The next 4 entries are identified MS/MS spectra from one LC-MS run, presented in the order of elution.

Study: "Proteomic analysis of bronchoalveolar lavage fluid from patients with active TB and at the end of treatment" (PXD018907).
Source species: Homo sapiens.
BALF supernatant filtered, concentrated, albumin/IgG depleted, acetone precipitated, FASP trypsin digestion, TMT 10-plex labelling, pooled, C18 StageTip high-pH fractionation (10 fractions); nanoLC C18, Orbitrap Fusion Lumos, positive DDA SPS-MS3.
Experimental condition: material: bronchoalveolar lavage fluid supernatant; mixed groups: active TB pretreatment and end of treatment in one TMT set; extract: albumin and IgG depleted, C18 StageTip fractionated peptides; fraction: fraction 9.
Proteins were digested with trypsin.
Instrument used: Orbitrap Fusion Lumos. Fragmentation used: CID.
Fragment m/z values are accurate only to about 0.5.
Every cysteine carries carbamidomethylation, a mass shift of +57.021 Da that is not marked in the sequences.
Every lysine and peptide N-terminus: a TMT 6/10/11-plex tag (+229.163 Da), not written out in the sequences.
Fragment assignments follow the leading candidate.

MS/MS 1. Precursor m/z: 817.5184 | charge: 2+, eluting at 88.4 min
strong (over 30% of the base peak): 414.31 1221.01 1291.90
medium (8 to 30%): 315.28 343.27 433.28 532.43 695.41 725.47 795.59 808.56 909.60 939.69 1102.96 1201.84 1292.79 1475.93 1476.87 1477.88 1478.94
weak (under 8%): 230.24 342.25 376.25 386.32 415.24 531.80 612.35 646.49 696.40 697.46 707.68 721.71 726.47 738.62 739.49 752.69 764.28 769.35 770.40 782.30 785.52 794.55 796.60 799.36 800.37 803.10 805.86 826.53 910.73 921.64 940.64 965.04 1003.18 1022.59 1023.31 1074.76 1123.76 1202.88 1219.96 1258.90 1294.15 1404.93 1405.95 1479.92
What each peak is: [(1221.01, "y9"), (414.31, "b2"), (1291.90, "y10"), (433.28, "y2"), (343.27, "b1"), (695.41, "y4"), (909.60, "y6"), (1102.96, "b8"), (532.43, "y3"), (725.47, "b5"), (315.28, "a1"), (1201.84, "b9"), (939.69, "b7"), (1292.79, "y10 isotope"), (386.32, "a2"), (612.35, "b4"), (376.25, "y1"), (826.53, "b6"), (697.46, "a5"), (1022.59, "y7"), (1123.76, "y8"), (1258.90, "b10"), (696.40, "y4 isotope"), (921.64, "b7-H2O"), (910.73, "y6 isotope"), (1074.76, "a8"), (940.64, "b7 isotope"), (726.47, "b5 isotope")]
What it could be:
#1 IAPTLTLYVGK, 0.99
Theoretical neutral mass: 1633.0220 Da
Precursor mass error: +0.1 ppm
Observed mass: 1633.022 Da
Stretches of unproven order: none

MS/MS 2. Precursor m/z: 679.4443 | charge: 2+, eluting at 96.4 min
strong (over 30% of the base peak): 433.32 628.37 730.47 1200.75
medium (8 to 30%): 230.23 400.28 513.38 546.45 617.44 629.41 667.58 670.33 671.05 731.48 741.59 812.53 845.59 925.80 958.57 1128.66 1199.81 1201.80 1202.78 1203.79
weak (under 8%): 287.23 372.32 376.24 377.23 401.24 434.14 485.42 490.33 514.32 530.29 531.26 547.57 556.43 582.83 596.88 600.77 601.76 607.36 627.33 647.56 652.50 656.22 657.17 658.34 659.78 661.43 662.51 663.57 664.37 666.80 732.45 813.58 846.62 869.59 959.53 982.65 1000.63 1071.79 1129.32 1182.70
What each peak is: [(628.37, "b4"), (730.47, "y5"), (433.32, "y2"), (617.44, "y4"), (812.53, "b6"), (546.45, "y3"), (845.59, "y6"), (741.59, "b5"), (400.28, "b2"), (513.38, "b3"), (958.57, "y7"), (629.41, "b4 isotope"), (731.48, "y5 isotope"), (670.33, "precursor-H2O²⁺"), (376.24, "y1"), (372.32, "a2"), (287.23, "b1"), (547.57, "y3 isotope"), (982.65, "b8"), (959.53, "y7 isotope"), (846.62, "y6 isotope"), (485.42, "a3"), (813.58, "b6 isotope"), (1071.79, "y8"), (514.32, "b3 isotope"), (434.14, "y2 isotope"), (401.24, "b2 isotope"), (377.23, "y1 isotope")]
What it could be:
#1 GLLDLALGK, 0.99
Theoretical neutral mass: 1356.8746 Da
Precursor mass error: -0.4 ppm
Observed mass: 1356.874 Da
Stretches of unproven order: none

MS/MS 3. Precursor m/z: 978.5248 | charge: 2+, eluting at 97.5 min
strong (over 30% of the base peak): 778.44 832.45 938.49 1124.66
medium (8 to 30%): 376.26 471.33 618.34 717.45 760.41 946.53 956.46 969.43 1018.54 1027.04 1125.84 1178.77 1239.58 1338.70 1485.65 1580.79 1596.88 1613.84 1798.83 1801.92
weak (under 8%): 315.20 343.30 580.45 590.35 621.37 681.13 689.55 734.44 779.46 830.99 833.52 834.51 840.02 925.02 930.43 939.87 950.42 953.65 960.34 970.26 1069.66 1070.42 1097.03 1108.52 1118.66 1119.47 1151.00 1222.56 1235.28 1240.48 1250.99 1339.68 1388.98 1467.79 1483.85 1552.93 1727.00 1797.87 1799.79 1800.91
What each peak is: [(832.45, "b5"), (1124.66, "y7"), (778.44, "y5"), (938.49, "y6"), (1239.58, "y8"), (717.45, "b4"), (618.34, "b3"), (1178.77, "b7"), (471.33, "b2"), (1485.65, "y10"), (1580.79, "b11"), (1613.84, "y11"), (1338.70, "y9"), (1018.54, "b6"), (376.26, "y1"), (760.41, "y5-H2O"), (1125.84, "y7 isotope"), (969.43, "precursor-H2O²⁺"), (580.45, "y3"), (343.30, "b1"), (779.46, "y5 isotope"), (833.52, "b5 isotope"), (1222.56, "y8-NH3"), (590.35, "a3"), (1240.48, "y8 isotope"), (689.55, "a4"), (1339.68, "y9 isotope"), (1467.79, "y10-H2O"), (734.44, "y10-H2O²⁺"), (315.20, "a1")]
What it could be:
#1 IQFVDWCPTGFK, 0.99
Theoretical neutral mass: 1955.0381 Da
Precursor mass error: -1.6 ppm
Observed mass: 1955.035 Da
Stretches of unproven order: P8-T9, G10-F11

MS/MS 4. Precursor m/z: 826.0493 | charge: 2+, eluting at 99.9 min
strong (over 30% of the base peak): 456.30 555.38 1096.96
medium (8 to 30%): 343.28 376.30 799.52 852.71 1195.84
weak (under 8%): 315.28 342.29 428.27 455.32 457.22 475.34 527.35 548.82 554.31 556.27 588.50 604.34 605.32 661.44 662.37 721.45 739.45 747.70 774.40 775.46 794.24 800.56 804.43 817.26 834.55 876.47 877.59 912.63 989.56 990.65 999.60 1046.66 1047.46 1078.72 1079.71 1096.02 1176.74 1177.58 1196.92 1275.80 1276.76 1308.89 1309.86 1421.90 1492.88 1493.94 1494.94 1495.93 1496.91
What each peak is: [(555.38, "b3"), (456.30, "b2"), (799.52, "y5"), (343.28, "b1"), (1195.84, "y9"), (852.71, "b6"), (376.30, "y1"), (527.35, "a3"), (1308.89, "y10"), (556.27, "b3 isotope"), (1275.80, "b10"), (817.26, "precursor-H2O²⁺"), (315.28, "a1"), (457.22, "b2 isotope"), (1309.86, "y10 isotope"), (739.45, "b5"), (428.27, "a2"), (475.34, "y2"), (834.55, "b6-H2O"), (912.63, "y6"), (800.56, "y5 isotope"), (1079.71, "y8-NH3"), (721.45, "b5-H2O"), (1176.74, "b9"), (1276.76, "b10 isotope"), (1196.92, "y9 isotope"), (1177.58, "b9 isotope")]
What it could be:
#1 LLVPSLPNLVK, 0.99
Theoretical neutral mass: 1650.0850 Da
Precursor mass error: -0.6 ppm
Observed mass: 1650.084 Da
Stretches of unproven order: P4-S5, P7-L9